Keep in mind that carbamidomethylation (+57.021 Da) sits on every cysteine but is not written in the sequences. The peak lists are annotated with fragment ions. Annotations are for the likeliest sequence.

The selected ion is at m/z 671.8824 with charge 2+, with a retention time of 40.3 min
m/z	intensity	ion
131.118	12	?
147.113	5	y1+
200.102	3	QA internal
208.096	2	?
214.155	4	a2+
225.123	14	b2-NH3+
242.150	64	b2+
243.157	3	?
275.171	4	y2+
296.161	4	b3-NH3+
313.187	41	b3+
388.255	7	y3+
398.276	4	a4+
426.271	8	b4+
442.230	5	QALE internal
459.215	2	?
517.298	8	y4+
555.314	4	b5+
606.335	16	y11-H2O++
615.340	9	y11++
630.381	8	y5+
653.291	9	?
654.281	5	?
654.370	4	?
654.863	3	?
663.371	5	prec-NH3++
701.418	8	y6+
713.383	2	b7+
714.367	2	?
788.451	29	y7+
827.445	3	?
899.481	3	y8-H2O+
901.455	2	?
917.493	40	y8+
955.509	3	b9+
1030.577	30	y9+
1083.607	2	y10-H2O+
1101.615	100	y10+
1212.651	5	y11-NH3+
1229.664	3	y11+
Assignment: IQALESALELQK, 99%
Modifications: none; Formula: C59H103N15O20; Error: -0.1 ppm; Neutral mass: 1341.750 Da

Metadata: The sample: run type: standard. Which fragmentation method? HCD. The sample consists of synthetic peptides.